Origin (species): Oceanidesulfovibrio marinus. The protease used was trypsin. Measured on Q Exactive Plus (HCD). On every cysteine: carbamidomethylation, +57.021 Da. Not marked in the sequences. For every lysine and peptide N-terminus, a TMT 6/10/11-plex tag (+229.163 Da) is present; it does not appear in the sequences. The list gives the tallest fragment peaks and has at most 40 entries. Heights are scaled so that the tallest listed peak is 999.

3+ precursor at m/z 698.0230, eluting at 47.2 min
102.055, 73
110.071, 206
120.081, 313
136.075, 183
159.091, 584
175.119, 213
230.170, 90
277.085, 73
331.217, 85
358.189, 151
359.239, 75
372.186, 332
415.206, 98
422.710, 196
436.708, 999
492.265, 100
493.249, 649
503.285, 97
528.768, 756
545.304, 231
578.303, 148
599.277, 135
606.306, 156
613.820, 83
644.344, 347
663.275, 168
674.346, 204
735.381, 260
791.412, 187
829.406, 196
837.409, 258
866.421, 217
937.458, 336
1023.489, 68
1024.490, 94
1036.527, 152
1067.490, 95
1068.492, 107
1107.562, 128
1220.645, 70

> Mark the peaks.
175.119 = y1 +R, 735.381 = y7, 866.421 = y8 +M, 937.458 = y9 +A, 1036.527 = y10 +V, 1107.562 = y11 +A, 1220.645 = y12 +L, 492.265 = b2 +FD, 606.306 = b3 +N, 372.186 = b4++ +H, 436.708 = b5++ +E, 493.249 = b6++ +L, 528.768 = b7++ +A, 578.303 = b8++ +V, 613.820 = b9++ +A, 102.055 = immonium E, 110.071 = immonium H, 120.081 = immonium F, 230.170 = cleaved tag

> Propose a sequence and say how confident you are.
* FDNHELAVAMGASLMTR (confident, 99%)
Probably mixed in: TPTDFM[Oxidation]EWYEGELAR, 3+, precursor 697.33. Ions: 359.239 = y3, 545.304 = y5, 644.344 = b4, 674.346 = y6, 791.412 = b5, 837.409 = y7, 1023.489 = y8, 1067.490 = b7